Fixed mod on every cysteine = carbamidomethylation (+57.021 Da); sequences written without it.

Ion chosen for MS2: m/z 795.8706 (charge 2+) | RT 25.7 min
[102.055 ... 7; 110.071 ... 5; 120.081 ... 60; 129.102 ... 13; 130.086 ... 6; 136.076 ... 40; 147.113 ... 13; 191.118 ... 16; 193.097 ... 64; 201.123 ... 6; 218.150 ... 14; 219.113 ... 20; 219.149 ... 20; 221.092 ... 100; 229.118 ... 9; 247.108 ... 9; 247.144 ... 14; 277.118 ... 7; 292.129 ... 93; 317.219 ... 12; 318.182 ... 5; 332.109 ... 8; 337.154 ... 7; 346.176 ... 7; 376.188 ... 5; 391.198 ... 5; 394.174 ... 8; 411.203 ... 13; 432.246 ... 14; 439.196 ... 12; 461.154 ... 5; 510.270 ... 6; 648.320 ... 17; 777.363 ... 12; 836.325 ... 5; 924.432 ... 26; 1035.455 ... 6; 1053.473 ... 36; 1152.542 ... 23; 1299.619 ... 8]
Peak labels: 102.055 imm. E | 120.081 imm. F | 129.102 y1-H2O | 130.086 y1-NH3 | 136.076 imm. Y | 147.113 y1 | 191.118 AF-CO internal | 193.097 a2 | 201.123 y2-NH3 | 218.150 y2 | 219.113 AF internal | 219.149 FV-CO internal | 221.092 b2 | 229.118 VE internal | 247.144 FV internal | 277.118 EF internal | 292.129 b3 | 317.219 y3 | 318.182 AFV internal | 332.109 SED internal | 376.188 FVE internal | 411.203 a4 | 432.246 y4 | 439.196 b4 | 461.154 ESED internal | 648.320 y6 | 777.363 y7 | 924.432 y8 | 1035.455 y9-H2O | 1053.473 y9 | 1152.542 y10 | 1299.619 y11
Candidate peptides:
1. GYAFVEFESEDVAK (0.99)
PTMs: none; Chemical formula: C73H103N15O25; Calculated monoisotopic mass: 1589.7250 Da; Error: +1.1 ppm; Share of listed intensity explained: 93%; Bonds covered: 11 of 13; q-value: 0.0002; Source protein: MKI67 FHA domain-interacting nucleolar phosphoprotein (NIFK, Q9BYG3); Residues: 87-100

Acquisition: The sample was taken from Homo sapiens. The sample: strain: HEK293T; material: cell lysate; genotype: transient expression of GFP; treatment: GFP bait (control); medium: DMEM with 10% fetal bovine serum; extract: GFP-Trap pulldown. For digestion, trypsin was used. MS/MS on Orbitrap Fusion Lumos, fragmentation by HCD.